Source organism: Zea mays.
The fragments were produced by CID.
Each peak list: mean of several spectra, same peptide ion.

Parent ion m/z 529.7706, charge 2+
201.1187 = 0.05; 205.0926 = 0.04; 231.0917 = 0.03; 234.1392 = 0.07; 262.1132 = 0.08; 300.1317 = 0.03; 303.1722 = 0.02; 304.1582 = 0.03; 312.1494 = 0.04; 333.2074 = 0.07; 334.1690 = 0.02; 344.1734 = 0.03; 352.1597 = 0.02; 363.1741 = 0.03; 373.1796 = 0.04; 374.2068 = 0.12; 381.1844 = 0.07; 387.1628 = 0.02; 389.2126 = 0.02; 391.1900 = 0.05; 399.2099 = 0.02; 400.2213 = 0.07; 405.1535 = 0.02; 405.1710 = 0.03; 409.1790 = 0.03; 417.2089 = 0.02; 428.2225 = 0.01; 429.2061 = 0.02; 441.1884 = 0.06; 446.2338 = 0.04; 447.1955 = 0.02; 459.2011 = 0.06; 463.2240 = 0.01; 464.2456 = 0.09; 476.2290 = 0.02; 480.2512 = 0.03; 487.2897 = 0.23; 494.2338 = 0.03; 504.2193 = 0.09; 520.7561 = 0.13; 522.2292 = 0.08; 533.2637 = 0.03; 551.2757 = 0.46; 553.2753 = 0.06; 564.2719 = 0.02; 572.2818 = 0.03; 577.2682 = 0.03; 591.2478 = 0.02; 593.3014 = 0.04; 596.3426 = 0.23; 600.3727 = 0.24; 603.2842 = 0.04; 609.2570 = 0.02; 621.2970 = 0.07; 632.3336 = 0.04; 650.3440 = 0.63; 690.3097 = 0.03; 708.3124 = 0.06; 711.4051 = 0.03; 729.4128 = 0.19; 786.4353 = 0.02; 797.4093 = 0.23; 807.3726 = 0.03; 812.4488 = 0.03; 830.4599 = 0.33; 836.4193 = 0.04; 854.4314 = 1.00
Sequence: GFGFVSMVSK, probability 99%
Modified residues: none | Elemental formula: C49H75N11O13S | Explained intensity: 57% | Residues the ladder does not order: G1-F2, S9-K10
Annotated peaks: [(205.0926, "b2"), (234.1392, "y2"), (262.1132, "b3"), (304.1582, "internal GFV"), (333.2074, "y3"), (334.1690, "internal FVS"), (352.1597, "internal FGF"), (381.1844, "a4"), (391.1900, "internal GFVS"), (399.2099, "y7++"), (405.1710, "internal SMVS"), (409.1790, "b4"), (417.2089, "internal VSMV"), (446.2338, "y4-H2O"), (464.2456, "y4"), (520.7561, "p-H2O++"), (533.2637, "y5-H2O"), (551.2757, "y5"), (577.2682, "b6-H2O"), (632.3336, "y6-H2O"), (650.3440, "y6"), (708.3124, "b7-H2O"), (797.4093, "y7"), (807.3726, "b8-H2O"), (836.4193, "y8-H2O"), (854.4314, "y8")]